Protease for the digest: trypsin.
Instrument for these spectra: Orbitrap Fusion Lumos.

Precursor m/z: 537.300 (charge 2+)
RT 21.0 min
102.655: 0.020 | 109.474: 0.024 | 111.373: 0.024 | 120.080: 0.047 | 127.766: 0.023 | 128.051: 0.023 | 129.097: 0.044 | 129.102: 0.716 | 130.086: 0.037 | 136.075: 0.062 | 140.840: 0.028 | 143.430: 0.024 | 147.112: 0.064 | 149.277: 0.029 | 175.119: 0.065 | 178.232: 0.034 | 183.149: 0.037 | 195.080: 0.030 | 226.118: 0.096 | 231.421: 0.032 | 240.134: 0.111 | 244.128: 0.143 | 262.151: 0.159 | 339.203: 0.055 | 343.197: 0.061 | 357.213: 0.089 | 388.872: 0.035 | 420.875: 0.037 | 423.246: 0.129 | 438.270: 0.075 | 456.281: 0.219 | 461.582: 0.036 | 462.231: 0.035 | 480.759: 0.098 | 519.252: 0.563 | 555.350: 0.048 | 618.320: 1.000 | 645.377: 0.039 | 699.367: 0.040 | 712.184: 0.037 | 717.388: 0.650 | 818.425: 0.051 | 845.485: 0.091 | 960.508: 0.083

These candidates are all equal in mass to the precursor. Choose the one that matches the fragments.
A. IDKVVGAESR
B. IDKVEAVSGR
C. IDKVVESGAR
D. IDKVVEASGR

Choose A, IDKVVGAESR. Matched ions (b and y): 13 for A, 9 for B, 11 for C and 11 for D.

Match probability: 99%
Fragment assignments: y1+ at 175.119, int DK at 244.128, y2+ at 262.151, b3-H2O+ at 339.203, int DKV at 343.197, b3+ at 357.213, y8++ at 423.246, b4-H2O+ at 438.270, b4+ at 456.281, y4+ at 462.231, y9++ at 480.759, y5+ at 519.252, b5+ at 555.350, y6+ at 618.320, y7+ at 717.388, y8+ at 845.485, y9+ at 960.508